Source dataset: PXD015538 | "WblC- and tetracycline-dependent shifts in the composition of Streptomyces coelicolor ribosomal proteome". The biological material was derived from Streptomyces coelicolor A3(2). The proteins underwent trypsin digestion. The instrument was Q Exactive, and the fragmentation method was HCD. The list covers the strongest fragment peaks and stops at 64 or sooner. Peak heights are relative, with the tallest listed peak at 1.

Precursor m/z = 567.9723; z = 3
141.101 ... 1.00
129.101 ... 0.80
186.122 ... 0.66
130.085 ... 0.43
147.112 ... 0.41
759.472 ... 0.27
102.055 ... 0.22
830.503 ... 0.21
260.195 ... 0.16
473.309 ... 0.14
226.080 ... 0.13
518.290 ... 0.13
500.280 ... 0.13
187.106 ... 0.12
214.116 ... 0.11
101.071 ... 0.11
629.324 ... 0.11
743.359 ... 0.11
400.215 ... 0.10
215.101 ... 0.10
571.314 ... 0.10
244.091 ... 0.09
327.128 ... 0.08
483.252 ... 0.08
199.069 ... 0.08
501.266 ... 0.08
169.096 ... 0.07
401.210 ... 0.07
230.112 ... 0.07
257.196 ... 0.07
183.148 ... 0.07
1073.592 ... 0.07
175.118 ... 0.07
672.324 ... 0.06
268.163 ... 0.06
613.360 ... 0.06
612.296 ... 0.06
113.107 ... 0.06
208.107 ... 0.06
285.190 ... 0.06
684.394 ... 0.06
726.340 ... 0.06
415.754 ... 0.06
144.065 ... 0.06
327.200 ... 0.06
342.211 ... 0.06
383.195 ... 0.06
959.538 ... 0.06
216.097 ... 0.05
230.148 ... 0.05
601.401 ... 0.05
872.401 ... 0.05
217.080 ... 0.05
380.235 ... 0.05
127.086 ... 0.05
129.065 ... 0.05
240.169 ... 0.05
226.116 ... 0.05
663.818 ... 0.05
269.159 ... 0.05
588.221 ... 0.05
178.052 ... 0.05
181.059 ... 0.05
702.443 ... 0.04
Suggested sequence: (cam)-KVDTQNEAGTKNVIK
Est. probability: 0.75
Other contenders: K(cam)VDTQNEAGTKNVIK (confidence 0.15)
These differ only in where the modification sits.
Protein match: Small ribosomal subunit protein uS19 (rpsS, Q9L0D6)
Position in protein: 18-32
Neutral mass: 1700.895 Da
Annotated peaks for the leading candidate: 147.112 y1 | 260.195 y2 | 473.309 y4 | 601.401 y5 | 702.443 y6 | 759.472 y7 | 380.235 y7++ | 830.503 y8 | 415.754 y8++ | 959.538 y9 | 1073.592 y10 | 186.122 b1 | 285.190 b2 | 400.215 b3 | 501.266 b4 | 629.324 b5 | 743.359 b6 | 872.401 b7 | 672.324 b12++ | 129.101 y1-H2O | 130.085 y1-NH3 | 268.163 b2-NH3 | 383.195 b3-NH3 | 483.252 b4-H2O | 612.296 b5-NH3 | 726.340 b6-NH3 | 663.818 b12-NH3++ | 257.196 a2 | 129.065 internal AG | 187.106 internal VD-CO | 199.069 internal DT-H2O | 214.116 internal NV | 215.101 internal VD | 216.097 internal NE-CO | 217.080 internal DT | 226.080 internal NE-H2O | 230.112 internal TQ | 230.148 internal TK | 244.091 internal NE | 327.200 internal NVI | 342.211 internal KNV | 401.210 internal GTKN | 101.071 imm Q | 102.055 imm E